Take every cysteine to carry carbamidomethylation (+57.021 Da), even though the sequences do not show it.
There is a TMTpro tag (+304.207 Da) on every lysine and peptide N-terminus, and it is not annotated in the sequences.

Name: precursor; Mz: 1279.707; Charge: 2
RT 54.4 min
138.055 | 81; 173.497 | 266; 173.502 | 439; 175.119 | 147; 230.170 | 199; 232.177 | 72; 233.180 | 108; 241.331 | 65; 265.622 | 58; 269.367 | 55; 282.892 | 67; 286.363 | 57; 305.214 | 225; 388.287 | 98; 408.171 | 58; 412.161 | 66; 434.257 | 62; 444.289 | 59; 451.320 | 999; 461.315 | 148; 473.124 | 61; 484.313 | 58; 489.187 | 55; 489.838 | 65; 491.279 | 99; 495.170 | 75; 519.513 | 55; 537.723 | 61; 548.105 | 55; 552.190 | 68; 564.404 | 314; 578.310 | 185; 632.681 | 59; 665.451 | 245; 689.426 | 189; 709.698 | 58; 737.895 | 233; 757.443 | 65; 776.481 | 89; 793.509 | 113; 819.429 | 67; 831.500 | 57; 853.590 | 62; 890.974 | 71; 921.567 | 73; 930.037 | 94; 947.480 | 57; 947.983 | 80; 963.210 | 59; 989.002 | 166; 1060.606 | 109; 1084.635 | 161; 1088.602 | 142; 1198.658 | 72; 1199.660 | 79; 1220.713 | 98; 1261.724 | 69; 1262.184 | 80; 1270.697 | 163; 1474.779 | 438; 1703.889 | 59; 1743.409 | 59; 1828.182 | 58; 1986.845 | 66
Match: RVEAAQETVADYQQTIK
Est. probability: 99%
Intensity explained: 53%
Identified fragments:
305.214 → whole tag
451.320 → y1
461.315 → b1
564.404 → y2
665.451 → y3
689.426 → b3
737.895 → b11(2+)
776.481 → y4-17
793.509 → y4
819.429 → b12(2+)
831.500 → b5
890.974 → y13-18(2+)
921.567 → y5
947.480 → b14(2+)
947.983 → b14(2+) isotope
989.002 → b15-18(2+)
1060.606 → a7
1084.635 → y6
1088.602 → b7
1199.660 → y7
1270.697 → y8
1474.779 → b11

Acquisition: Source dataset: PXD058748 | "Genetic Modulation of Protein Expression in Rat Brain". The sample was sourced from Rattus norvegicus. Sample conditions: material: whole brain. Digest: trypsin. Acquired on Orbitrap Fusion with HCD.